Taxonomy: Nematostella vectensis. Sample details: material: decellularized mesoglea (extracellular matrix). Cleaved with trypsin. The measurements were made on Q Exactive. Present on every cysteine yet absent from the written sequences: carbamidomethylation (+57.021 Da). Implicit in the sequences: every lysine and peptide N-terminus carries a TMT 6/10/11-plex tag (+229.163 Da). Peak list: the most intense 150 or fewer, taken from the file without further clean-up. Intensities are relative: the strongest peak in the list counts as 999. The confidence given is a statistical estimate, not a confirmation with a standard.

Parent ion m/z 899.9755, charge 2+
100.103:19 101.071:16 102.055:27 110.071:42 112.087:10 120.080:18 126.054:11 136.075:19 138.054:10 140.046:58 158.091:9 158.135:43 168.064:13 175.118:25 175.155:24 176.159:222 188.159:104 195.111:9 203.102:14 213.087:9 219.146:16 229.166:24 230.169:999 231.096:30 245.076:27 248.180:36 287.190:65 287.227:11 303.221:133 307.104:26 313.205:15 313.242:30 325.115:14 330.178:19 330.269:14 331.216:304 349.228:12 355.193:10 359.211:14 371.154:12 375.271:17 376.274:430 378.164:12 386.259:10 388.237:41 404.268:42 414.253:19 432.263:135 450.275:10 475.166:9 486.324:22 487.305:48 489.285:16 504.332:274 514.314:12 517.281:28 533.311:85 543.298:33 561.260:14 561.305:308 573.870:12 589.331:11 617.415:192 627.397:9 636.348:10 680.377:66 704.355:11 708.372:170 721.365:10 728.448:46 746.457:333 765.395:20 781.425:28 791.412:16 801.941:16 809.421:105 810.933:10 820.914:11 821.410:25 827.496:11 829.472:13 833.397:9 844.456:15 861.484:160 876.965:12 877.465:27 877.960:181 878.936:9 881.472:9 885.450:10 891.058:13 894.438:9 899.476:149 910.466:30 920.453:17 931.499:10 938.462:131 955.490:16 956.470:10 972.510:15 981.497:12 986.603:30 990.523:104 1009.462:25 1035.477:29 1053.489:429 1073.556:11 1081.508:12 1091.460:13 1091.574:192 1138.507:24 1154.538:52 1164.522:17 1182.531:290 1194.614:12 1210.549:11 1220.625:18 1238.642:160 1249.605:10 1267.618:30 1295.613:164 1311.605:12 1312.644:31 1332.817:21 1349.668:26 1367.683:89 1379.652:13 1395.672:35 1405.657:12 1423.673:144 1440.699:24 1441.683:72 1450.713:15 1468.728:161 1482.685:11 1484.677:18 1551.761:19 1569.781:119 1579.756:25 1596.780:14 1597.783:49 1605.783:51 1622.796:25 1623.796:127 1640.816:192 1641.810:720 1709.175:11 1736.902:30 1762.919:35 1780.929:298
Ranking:
1) TTEFTEDELQK (very strong)
Monoisotopic mass: 1797.9402 Da | Mass error: -2.1 ppm | Share of listed intensity explained: 62% | Bond coverage: 10 of 10 | Residues the ladder does not order: none
Ions assigned: 376.274 is y1 | 504.332 is y2 | 617.415 is y3 | 746.457 is y4 | 861.484 is y5 | 990.523 is y6 | 1091.574 is y7 | 1238.642 is y8 | 1367.683 is y9 | 1468.728 is y10 | 331.216 is b1 | 432.263 is b2 | 561.305 is b3 | 708.372 is b4 | 809.421 is b5 | 938.462 is b6 | 1053.489 is b7 | 1182.531 is b8 | 1295.613 is b9 | 1423.673 is b10 | 486.324 is y2-18 | 487.305 is y2-17 | 728.448 is y4-18 | 844.456 is y5-17 | 972.510 is y6-18 | 1073.556 is y7-18 | 1220.625 is y8-18 | 1349.668 is y9-18 | 1450.713 is y10-18 | 414.253 is b2-18 | 543.298 is b3-18 | 791.412 is b5-18 | 920.453 is b6-18 | 1035.477 is b7-18 | 1164.522 is b8-18 | 1405.657 is b10-18 | 303.221 is a1 | 404.268 is a2 | 533.311 is a3 | 680.377 is a4 | 781.425 is a5 | 910.466 is a6 | 1154.538 is a8 | 1267.618 is a9 | 1395.672 is a10 | 203.102 is internal-TE-28 | 213.087 is internal-TE-18 | 231.096 is internal-TE | 245.076 is internal-ED | 378.164 is internal-TEF | 475.166 is internal-TEDE | 101.071 is immonium Q | 102.055 is immonium E | 120.080 is immonium F | 230.169 is tag ion